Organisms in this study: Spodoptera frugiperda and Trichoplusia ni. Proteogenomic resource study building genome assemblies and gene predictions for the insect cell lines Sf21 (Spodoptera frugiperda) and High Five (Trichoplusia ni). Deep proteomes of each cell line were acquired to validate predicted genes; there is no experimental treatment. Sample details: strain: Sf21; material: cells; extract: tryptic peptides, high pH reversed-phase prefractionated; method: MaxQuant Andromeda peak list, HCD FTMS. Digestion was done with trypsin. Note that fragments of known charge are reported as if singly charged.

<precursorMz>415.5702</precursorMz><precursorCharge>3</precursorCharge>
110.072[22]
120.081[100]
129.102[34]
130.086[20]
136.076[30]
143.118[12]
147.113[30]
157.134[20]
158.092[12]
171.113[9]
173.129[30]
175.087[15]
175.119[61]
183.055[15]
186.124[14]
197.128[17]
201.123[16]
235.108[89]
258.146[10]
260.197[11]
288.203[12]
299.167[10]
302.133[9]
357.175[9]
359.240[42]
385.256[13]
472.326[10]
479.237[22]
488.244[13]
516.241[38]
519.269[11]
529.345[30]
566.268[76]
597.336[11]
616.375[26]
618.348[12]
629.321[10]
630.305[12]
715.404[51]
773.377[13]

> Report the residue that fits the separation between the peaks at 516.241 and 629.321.
The match is leucine or isoleucine (L/I): gap 113.080, residue mass 113.084.

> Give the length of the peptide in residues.
Residues: 11.

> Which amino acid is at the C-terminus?
Arginine, i.e. R.

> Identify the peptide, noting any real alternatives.
TREELSGLAIR
Certainty: 99%

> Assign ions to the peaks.
158.09 = y1-NH3; 175.12 = y1; 258.15 = LSG internal; 288.20 = y2; 359.24 = y3; 472.33 = y4; 488.24 = a4; 516.24 = b4; 529.35 = y5; 616.38 = y6; 629.32 = b5; 773.38 = b7

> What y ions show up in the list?
y1, y2, y3, y4, y5 and y6.

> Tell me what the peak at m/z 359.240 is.
m/z: 359.240 | Ion: y3 | Description: the last 3 residues (AIR), charge 1+